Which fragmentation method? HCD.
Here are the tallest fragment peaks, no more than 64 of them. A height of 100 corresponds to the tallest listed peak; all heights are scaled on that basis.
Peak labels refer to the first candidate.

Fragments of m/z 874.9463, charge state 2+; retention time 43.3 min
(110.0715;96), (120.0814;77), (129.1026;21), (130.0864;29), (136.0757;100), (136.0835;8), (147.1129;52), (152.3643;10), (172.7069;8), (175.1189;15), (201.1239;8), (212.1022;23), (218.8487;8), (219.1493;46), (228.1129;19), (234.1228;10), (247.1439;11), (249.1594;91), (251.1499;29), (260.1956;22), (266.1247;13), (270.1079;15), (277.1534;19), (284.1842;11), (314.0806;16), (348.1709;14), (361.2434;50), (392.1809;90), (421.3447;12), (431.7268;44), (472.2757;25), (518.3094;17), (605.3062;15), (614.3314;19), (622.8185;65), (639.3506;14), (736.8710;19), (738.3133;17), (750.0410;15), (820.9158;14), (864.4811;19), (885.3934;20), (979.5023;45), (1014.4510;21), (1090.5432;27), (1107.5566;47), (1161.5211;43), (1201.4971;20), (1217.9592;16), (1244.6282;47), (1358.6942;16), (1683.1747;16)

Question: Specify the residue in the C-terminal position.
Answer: K, that is, lysine.

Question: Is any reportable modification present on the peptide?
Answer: None.

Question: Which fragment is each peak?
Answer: H immonium (110.0715); F immonium (120.0814); y1-H2O (129.1026); y1-NH3 (130.0864); Y immonium (136.0757); y1 (147.1129); internal-FV-CO (219.1493); internal-FV (247.1439); a2 (249.1594); internal-LH (251.1499); y2 (260.1956); internal-HQ (266.1247); b2 (277.1534); y3 (361.2434); b3 (392.1809); y4-NH3 (472.2757); y10++ (622.8185); y12++ (736.8710); y7 (864.4811); y8 (979.5023); b8 (1014.4510); y9-NH3 (1090.5432); y9 (1107.5566); b9 (1161.5211); y10 (1244.6282)

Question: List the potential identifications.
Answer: YIDLHQDEFVQTLK 0.99

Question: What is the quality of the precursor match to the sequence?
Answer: The theoretical value, m/z 874.9463, yields a relative error of 0.0 ppm.